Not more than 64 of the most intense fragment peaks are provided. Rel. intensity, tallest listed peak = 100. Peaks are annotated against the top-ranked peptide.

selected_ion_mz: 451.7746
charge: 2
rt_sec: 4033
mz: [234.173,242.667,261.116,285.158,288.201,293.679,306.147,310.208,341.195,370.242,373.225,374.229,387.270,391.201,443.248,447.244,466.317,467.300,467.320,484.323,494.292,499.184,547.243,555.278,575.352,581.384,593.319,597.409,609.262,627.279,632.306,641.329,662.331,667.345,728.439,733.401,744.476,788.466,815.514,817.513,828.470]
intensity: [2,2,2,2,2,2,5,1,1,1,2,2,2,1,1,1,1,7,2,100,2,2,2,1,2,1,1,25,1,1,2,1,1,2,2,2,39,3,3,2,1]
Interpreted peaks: 288.201 is y2 +LR | 387.270 is y3 +V | 484.323 is y4 +P | 242.667 is y4 2+ | 597.409 is y5 +L | 744.476 is y6 +F | 815.514 is y7 +A | 306.147 is b3 +SAF | 728.439 is b7 | 370.242 is y3-NH3 | 466.317 is y4-H2O | 467.300 is y4-NH3
Hits:
1. SAFLPVLR	high
Mass error: -4.3 ppm; Share of listed intensity explained: 80%; Cleavages seen: 7 of 7; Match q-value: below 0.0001; Stretches of unproven order: none

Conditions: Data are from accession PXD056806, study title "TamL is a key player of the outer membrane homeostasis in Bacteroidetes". The sample originates from Flavobacterium johnsoniae. Recorded for this sample: medium: CYE medium. The sample was digested using trypsin. Note that the instrument was timsTOF Pro.